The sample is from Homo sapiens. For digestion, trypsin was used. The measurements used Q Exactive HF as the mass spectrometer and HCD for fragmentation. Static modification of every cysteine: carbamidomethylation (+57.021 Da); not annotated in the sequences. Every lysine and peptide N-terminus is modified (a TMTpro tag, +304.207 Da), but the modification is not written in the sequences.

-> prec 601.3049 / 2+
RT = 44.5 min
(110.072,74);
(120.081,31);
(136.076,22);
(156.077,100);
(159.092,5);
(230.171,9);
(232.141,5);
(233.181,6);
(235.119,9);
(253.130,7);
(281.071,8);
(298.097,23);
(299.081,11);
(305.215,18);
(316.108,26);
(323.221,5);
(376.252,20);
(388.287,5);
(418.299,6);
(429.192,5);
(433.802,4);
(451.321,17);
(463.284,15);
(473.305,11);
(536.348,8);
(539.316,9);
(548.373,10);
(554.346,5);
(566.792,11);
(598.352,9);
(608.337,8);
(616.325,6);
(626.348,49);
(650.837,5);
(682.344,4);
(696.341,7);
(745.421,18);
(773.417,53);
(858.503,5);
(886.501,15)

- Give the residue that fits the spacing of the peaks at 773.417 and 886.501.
  The separation is 113.084, consistent with leucine or isoleucine (L/I) at residue mass 113.084.

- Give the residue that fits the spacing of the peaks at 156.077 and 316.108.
  Observed difference: 160.031. Matching residue: cysteine (C) with carbamidomethylation. Residue mass: 160.031.

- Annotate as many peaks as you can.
  imm H (110.072) | imm F (120.081) | imm Y (136.076) | y1 (156.077) | y2-H2O (298.097) | tag ion (305.215) | y2 (316.108) | b1 (376.252) | y3 (429.192) | b2 (463.284) | a3 (598.352) | b3-H2O (608.337) | b3 (626.348) | a4 (745.421) | b4 (773.417) | a5 (858.503) | b5 (886.501)

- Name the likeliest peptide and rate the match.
  ASYFICH
Reliability: 99%
Also possible: -

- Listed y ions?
  y1, y2 and y3.

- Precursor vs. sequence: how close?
  +2.5 ppm, based on a calculated m/z of 601.3034.

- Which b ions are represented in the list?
  b1, b2, b3, b4 and b5.

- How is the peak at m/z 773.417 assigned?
  m/z 773.417 represents b4, namely the first 4 residues (ASYF), charge 1+.